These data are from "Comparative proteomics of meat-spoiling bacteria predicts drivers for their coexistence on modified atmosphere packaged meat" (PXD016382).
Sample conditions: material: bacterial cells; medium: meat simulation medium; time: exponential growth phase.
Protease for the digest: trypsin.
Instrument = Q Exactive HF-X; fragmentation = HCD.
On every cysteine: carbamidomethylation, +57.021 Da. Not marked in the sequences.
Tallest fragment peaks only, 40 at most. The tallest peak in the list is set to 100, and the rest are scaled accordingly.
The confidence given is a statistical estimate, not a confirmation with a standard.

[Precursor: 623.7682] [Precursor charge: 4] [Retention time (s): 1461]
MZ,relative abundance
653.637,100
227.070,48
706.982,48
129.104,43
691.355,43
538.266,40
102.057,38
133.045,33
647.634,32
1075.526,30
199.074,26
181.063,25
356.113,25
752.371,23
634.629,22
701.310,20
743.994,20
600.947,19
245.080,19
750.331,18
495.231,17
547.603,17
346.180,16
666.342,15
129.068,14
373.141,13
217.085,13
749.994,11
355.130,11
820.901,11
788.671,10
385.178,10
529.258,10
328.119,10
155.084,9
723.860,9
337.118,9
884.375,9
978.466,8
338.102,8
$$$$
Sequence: EDECGTCHGN[Deamidated]GAKPGTEPVTCSK [confident, 98%]
PTMs: deamidation on N10
Monoisotopic mass: 2491.0050 Da
Mass error: +15.5 ppm
Intensity explained: 79%
Bonds covered: 13 of 22
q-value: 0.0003
Protein match: Chaperone protein DnaJ (dnaJ, A0A2R7ZZS2)
Residues: 152-174
Residues whose order the peaks leave open: E1-D2, G11-K13, G15-E17, P18-V19, T20-K23
Labelled peaks: [(653.637, "y19^3"), (227.070, "b2-18"), (706.982, "y20^3"), (129.104, "y1-18"), (691.355, "y6"), (538.266, "y10^2"), (102.057, "a1"), (133.045, "imm C(cam)"), (1075.526, "y10"), (356.113, "b3-18"), (752.371, "y15^2"), (634.629, "y18^3"), (600.947, "y17^3"), (245.080, "b2"), (750.331, "y21^3+i"), (495.231, "y4"), (547.603, "y16^3"), (346.180, "y6^2"), (666.342, "y13^2"), (129.068, "int(GA)"), (217.085, "a2"), (749.994, "y21^3"), (820.901, "y16^2"), (385.178, "int(PGTE)"), (529.258, "y10-18^2"), (155.084, "int(PG)"), (723.860, "y14^2"), (978.466, "y9")]